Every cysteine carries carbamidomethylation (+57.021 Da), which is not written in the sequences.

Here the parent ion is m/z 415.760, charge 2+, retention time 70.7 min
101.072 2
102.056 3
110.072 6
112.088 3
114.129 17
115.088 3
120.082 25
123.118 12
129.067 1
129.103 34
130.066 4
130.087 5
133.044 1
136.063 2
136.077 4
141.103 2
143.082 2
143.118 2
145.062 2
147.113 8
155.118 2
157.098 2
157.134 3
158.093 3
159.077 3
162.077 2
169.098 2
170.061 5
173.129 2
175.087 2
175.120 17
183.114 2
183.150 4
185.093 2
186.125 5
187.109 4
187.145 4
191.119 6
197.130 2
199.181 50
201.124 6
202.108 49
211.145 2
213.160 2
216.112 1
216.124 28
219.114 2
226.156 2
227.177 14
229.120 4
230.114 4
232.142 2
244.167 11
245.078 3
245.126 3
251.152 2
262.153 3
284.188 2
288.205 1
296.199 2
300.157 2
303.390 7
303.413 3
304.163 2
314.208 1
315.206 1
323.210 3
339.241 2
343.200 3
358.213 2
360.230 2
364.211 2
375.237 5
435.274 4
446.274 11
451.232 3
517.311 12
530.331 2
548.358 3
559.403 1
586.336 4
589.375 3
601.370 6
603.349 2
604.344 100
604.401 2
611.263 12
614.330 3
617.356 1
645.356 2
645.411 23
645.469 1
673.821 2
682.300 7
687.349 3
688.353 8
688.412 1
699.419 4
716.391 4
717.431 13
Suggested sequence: LLSAAISR
Assignment confidence: firm
PTMs: none
Calculated mass: 829.5022 Da
Explained intensity: 38%
Observed mass: 829.505 Da
Matched peaks: 175.120 [y1], 262.153 [y2], 375.237 [y3], 446.274 [y4], 517.311 [y5], 604.344 [y6], 717.431 [y7], 227.177 [b2], 314.208 [b3], 158.093 [y1-NH3], 245.126 [y2-NH3], 358.213 [y3-NH3], 586.336 [y6-H2O], 699.419 [y7-H2O], 296.199 [b3-H2O], 199.181 [a2], 230.114 [SAA internal], 343.200 [LSAA internal], 112.088 [Imm-R-NH3]

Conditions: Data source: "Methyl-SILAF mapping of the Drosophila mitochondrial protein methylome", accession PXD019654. The sample analysed here came from Drosophila melanogaster. Digested with trypsin. Precursor fragmentation: HCD.